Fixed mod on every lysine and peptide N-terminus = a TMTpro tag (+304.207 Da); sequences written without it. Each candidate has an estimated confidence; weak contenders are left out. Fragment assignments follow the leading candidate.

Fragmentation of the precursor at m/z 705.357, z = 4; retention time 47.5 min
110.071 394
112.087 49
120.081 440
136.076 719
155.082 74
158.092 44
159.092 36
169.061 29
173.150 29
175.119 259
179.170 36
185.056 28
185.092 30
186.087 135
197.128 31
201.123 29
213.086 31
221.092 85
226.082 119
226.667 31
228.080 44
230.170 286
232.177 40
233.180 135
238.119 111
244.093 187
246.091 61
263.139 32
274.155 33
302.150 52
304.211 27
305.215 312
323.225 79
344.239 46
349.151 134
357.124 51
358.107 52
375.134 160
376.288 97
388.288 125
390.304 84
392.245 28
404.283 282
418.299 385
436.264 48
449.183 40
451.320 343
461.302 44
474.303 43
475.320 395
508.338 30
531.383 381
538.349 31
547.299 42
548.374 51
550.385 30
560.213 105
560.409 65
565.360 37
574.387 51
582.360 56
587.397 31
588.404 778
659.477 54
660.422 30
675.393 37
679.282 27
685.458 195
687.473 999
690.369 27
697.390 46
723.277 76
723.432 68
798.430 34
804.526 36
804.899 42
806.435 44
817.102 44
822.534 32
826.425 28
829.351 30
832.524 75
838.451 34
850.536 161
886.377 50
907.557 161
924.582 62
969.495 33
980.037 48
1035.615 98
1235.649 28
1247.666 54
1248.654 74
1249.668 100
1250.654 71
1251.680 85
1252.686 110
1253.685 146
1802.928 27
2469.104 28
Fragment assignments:
y1	451.320
y2	508.338
y3	565.360
y5	723.432
y6	838.451
y10^2+	690.369
y13^2+	804.899
b1	418.299
b2	531.383
b4	685.458
b5	832.524
a1	390.304
a5	804.526
PGF internal	302.150
PGFM(+15.99) internal	449.183
immonium H	110.071
immonium R-NH3	112.087
immonium F	120.081
whole tag	305.215
First choice: IIPGFM(+15.99)CQGGDFTRHN(+0.98)GTGGK [confident]
Elemental formula: C110[13C]14H194N30[15N]4O36S2
Theoretical neutral mass: 2817.4188 Da
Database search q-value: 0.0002
Protein's organism: Homo sapiens
Observed mass: 2817.399 Da

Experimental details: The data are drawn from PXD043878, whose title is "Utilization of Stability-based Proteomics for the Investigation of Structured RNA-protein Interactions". Species sampled: Homo sapiens. Experimental condition: strain: LNCaP; material: nuclear lysate. Protease for the digest: trypsin. For these measurements the instrument was Orbitrap Exploris 480 and fragmentation was done by HCD.